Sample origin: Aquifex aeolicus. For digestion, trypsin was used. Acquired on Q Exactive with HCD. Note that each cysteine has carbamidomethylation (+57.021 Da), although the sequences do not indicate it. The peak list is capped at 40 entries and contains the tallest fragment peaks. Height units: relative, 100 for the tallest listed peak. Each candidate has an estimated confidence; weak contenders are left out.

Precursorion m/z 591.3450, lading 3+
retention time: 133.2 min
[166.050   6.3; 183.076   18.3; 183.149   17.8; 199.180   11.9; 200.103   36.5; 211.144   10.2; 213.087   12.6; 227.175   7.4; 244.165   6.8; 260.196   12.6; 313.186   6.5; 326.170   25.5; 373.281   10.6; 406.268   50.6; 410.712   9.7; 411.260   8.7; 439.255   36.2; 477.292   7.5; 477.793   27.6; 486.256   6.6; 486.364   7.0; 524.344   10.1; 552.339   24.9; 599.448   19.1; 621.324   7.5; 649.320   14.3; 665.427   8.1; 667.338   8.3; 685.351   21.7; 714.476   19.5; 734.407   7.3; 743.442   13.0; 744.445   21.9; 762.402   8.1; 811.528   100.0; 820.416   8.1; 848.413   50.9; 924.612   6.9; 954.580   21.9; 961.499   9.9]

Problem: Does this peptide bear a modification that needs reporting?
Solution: No, none.

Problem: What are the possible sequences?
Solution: AQLDKEYLPDLLILK
Confidence: 0.99

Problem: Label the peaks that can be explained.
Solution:
260.20  y2
373.28  y3
486.36  y4
599.45  y5
714.48  y6
811.53  y7
406.27  y7^2+
924.61  y8
200.10  b2
313.19  b3
685.35  b6
848.41  b7
961.50  b8
183.08  b2-NH3
667.34  b6-H2O
820.42  a7
183.15  internal LP-CO
199.18  internal LL-CO
211.14  internal LP
213.09  internal PD
227.18  internal LL
326.17  internal LPD
439.26  internal LPDL
486.26  internal LDKE
552.34  internal PDLLI
665.43  internal PDLLIL

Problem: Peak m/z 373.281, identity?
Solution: Ion: y3. m/z: 373.281. Corresponds to the last 3 residues (ILK), charge 1+.

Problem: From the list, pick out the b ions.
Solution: b2, b3, b6, b7 and b8.

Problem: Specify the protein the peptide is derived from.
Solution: Spermatogenesis-associated protein 20-like TRX domain-containing protein (aq_2146, O67902), residues 626 to 640.

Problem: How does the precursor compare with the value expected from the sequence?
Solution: Using the theoretical m/z of 591.3450, one obtains an error of 0.0 ppm.